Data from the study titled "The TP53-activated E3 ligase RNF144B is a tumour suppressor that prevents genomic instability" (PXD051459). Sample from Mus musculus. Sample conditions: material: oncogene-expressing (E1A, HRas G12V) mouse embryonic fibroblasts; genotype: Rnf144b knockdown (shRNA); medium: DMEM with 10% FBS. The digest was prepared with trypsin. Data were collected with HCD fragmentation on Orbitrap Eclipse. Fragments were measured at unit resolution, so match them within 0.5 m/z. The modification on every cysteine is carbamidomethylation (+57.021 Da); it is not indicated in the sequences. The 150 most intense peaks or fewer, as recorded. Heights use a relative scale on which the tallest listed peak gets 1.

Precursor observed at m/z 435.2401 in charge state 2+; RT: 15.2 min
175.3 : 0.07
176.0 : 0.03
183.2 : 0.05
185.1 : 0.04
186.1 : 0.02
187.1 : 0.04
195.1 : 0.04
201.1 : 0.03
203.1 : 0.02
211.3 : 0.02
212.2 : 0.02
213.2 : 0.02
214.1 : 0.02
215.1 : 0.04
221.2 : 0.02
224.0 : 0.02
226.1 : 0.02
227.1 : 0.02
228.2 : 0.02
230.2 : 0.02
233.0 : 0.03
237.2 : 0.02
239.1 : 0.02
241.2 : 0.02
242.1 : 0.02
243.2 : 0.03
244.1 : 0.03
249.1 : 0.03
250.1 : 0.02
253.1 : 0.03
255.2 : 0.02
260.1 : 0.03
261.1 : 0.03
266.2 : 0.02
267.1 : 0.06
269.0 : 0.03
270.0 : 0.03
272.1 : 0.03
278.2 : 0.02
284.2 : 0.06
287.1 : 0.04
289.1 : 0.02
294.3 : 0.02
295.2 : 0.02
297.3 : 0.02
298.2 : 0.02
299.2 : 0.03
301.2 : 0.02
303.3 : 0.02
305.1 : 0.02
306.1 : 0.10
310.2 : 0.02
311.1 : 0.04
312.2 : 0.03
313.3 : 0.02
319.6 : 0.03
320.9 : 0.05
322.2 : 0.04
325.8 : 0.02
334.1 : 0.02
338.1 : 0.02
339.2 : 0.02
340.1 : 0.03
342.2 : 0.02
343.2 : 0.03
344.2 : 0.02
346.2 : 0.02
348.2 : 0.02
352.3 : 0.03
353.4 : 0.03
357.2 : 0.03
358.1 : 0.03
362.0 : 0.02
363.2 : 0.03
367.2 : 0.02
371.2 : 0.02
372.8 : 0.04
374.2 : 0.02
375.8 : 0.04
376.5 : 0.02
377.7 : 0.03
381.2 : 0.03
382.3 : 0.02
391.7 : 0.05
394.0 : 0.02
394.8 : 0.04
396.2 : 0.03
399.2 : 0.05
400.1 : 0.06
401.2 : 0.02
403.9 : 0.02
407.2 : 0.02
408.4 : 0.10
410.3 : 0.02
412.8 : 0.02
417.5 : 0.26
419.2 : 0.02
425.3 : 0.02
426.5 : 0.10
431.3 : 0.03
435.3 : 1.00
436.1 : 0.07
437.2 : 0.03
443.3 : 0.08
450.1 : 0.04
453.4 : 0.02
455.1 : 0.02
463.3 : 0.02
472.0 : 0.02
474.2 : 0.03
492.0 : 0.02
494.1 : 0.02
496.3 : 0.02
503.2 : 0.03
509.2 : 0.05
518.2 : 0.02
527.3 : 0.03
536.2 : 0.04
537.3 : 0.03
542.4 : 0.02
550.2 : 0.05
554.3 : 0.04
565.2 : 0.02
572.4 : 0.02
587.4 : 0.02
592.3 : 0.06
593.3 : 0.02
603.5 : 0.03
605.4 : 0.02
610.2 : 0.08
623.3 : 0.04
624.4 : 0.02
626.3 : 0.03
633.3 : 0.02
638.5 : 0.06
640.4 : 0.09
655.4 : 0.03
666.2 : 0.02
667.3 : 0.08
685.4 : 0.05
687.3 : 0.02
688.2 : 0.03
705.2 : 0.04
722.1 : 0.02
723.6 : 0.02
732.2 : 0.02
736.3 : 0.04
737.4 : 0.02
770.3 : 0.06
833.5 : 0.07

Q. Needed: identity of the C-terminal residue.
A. K (lysine).

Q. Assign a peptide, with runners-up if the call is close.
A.
#1 HEELTIK | fairly confident, 95%

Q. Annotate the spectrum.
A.
* 426.5 = p-H2O^2
* 610.2 = b5
* 267.1 = b2
* 509.2 = b4
* 396.2 = b3
* 249.1 = b2-H2O
* 260.1 = y2
* 603.5 = y5
* 474.2 = y4
* 732.2 = y6
* 239.1 = a2

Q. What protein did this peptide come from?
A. Isoform 3 of Transcriptional repressor NF-X1 (Nfx1, B1AY10-3), residues 801 to 807.

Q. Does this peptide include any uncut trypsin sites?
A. No missed sites.

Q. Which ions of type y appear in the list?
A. y2, y4, y5 and y6.

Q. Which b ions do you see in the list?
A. b2, b3, b4 and b5.